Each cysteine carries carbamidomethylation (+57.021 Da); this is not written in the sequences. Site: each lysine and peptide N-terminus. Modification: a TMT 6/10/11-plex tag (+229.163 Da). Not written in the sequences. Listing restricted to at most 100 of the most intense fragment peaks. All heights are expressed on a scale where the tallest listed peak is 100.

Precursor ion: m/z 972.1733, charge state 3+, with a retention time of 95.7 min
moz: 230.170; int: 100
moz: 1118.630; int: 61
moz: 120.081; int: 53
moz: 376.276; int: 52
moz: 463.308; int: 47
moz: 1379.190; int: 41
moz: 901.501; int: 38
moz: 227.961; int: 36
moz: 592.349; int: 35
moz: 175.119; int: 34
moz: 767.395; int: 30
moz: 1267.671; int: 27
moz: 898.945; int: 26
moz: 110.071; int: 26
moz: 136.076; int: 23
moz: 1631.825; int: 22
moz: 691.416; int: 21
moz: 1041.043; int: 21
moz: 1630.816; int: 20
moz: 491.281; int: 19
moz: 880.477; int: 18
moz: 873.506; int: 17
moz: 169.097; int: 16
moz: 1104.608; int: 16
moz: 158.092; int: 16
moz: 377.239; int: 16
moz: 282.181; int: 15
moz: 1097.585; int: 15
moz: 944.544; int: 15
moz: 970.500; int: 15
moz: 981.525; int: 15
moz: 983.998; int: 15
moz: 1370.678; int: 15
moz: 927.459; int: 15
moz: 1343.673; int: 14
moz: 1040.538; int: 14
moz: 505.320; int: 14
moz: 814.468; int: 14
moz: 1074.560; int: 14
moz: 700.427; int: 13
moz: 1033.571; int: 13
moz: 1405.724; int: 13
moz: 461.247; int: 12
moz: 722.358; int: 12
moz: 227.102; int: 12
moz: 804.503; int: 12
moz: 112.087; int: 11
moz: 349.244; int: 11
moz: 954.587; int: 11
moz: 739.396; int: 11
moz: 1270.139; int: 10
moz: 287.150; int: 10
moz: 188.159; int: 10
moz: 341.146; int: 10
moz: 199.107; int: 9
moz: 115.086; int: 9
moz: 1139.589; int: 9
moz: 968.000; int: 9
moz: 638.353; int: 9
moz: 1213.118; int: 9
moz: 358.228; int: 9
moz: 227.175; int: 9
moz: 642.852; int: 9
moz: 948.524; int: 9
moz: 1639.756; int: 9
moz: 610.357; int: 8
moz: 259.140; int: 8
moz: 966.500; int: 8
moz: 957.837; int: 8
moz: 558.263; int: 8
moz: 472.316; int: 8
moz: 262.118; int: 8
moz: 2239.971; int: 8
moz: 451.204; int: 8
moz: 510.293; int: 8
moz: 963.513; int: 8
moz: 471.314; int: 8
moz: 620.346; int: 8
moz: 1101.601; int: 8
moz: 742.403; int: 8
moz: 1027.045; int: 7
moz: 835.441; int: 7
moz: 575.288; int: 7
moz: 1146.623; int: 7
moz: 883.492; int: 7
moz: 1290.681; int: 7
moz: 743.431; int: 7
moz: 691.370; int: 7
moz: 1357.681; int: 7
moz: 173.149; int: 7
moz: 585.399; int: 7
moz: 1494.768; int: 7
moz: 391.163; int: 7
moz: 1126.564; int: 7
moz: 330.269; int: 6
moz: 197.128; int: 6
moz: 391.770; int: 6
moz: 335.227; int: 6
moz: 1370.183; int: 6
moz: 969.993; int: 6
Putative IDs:
1. FNFELTFRPENGDGLLLFNGQTR [99%]
Molecular formula: C130[13C]4H201N34[15N]O38; Calculated mass: 2913.4976 Da; Cleavages seen: 17 of 22; Observed mass: 2913.498 Da
Marked peaks: R-NH3 immonium (112.087) | F immonium (120.081) | y1-NH3 (158.092) | y1 (175.119) | whole tag (230.170) | y2-NH3 (259.140) | int PEN (341.146) | a1 (349.244) | b1 (377.239) | int NFE (391.163) | y4 (461.247) | b2 (491.281) | y5-NH3 (558.263) | y5 (575.288) | a3 (610.357) | b3 (638.353) | b8^2 (642.852) | b9^2 (691.370) | y6 (722.358) | a4 (739.396) | b4 (767.395) | y7 (835.441) | b5 (880.477) | b13^2 (898.945) | b14^2 (927.459) | y8 (948.524) | b6-H2O (963.513) | precursor-NH3^3 (966.500) | b6 (981.525) | b15^2 (983.998) | b16^2 (1040.538) | b16^2 13C (1041.043) | y19^2 (1074.560) | y10-NH3 (1101.601) | y10 (1118.630) | b8-NH3 (1267.671) | y12 (1290.681) | y15 (1630.816) | y15 13C (1631.825)

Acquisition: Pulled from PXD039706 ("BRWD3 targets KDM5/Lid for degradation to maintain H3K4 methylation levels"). Derived from Drosophila melanogaster. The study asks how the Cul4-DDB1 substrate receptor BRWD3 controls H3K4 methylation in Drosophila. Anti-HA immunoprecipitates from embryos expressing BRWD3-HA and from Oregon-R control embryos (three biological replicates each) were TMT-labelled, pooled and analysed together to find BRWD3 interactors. Conditions of this sample: material: embryos; time: 18-24 h after egg laying; extract: anti-HA immunoprecipitation; mixed conditions: BRWD3-HA IP and Oregon-R control IP, 3 replicates each. Digested with trypsin. Acquired on Orbitrap Fusion with HCD.